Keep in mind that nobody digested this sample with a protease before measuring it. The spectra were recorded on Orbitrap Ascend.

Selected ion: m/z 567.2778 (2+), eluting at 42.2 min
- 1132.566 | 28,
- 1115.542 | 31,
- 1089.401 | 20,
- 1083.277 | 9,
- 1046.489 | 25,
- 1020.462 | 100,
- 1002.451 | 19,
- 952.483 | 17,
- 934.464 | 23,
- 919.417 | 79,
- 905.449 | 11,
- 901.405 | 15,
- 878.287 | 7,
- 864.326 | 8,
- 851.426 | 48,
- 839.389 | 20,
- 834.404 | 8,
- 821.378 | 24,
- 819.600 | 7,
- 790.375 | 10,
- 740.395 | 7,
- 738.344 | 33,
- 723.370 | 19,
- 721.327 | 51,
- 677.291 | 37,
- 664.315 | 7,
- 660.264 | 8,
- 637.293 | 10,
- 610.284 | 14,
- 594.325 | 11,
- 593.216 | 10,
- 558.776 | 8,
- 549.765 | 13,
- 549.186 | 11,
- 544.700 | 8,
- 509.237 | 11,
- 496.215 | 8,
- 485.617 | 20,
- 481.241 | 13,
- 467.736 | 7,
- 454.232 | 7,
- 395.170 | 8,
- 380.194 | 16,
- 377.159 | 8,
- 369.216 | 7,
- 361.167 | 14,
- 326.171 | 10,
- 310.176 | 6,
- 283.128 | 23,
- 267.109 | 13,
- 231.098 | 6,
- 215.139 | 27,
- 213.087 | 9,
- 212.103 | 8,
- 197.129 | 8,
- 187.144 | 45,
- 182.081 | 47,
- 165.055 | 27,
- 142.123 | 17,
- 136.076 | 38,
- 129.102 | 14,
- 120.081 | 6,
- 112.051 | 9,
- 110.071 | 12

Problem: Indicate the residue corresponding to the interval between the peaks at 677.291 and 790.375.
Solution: The gap amounts to 113.084; the matching residue is leucine or isoleucine (L/I) at residue mass 113.084.

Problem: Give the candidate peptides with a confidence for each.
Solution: ITEIHEQTY
Confidence: very high
Could also be: nothing close

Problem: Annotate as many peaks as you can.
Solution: 1020.46 = y8; 919.42 = y7; 851.43 = b7; 182.08 = y1; 187.14 = a2; 136.08 = immonium Y; 677.29 = y5; 215.14 = b2; 283.13 = y2; 934.46 = b8-H2O; 1002.45 = y8-H2O; 723.37 = b6; 380.19 = internal EIH; 901.41 = y7-H2O; 481.24 = internal TEIH; 267.11 = internal HE; 110.07 = immonium H; 594.33 = b5; 509.24 = internal EIHE; 326.17 = b3-H2O; 790.38 = y6; 213.09 = internal TE-H2O; 197.13 = b2-H2O; 496.22 = internal HEQT; 377.16 = internal HEQ-H2O; 834.40 = b7-NH3; 395.17 = internal HEQ; 660.26 = y5-NH3; 467.74 = b8-H2O²⁺; 231.10 = internal TE

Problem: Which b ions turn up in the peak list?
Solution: b2, b5, b6 and b7.

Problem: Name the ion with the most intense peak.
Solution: m/z 1020.462 is assigned as y8, that is, the last 8 residues (TEIHEQTY), charge 1+.

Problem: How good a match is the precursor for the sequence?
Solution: The deviation from the calculated m/z of 567.2773 is +0.9 ppm.

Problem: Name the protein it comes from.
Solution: Macrophage mannose receptor 1 (MRC1, P22897), residues 257 to 265 (other genes whose proteins hold it: 1).